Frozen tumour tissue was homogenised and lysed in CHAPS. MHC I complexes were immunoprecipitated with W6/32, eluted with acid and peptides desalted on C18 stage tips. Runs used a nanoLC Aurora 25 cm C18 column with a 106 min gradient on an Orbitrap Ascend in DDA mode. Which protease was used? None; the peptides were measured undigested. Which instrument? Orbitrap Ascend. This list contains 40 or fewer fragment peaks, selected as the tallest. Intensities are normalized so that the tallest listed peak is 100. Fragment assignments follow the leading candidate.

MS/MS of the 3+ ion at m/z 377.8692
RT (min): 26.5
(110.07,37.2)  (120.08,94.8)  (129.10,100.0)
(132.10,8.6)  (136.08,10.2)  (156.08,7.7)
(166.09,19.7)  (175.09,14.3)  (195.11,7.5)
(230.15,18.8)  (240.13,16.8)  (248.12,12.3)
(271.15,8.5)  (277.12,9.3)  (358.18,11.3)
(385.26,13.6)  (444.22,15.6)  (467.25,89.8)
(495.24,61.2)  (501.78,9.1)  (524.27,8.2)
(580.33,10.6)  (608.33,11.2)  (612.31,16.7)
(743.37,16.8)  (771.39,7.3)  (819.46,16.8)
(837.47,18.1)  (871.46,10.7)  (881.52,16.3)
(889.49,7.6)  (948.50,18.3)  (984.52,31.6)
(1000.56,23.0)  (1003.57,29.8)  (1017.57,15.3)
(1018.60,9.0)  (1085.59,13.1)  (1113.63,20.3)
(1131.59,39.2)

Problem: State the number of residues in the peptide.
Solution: It contains 9 residues.

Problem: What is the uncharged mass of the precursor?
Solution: It is 1130.586 Da, since (m/z − 1.00728) × 3 gives that value.

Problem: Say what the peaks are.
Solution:
- 166.09: y1
- 524.27: y4
- 271.15: b2
- 358.18: b3
- 495.24: b4
- 248.12: b4 2+
- 608.33: b5
- 837.47: b7
- 277.12: y2-H2O
- 819.46: b7-H2O
- 948.50: b8-H2O
- 467.25: a4
- 580.33: a5
- 1131.59: p
- 110.07: imm H
- 120.08: imm F

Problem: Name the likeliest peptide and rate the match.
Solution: NRSHLTKEF
Confidence: near certain

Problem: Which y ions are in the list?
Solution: y1 and y4.

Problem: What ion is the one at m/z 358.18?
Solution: Ion: b3. m/z: 358.18. Corresponds to the first 3 residues (NRS), charge 1+.

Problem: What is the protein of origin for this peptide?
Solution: Lysine-specific demethylase 2A (KDM2A, Q9Y2K7), residues 346 to 354.

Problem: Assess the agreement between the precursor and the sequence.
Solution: A theoretical m/z of 377.8684 puts the error at +2.2 ppm.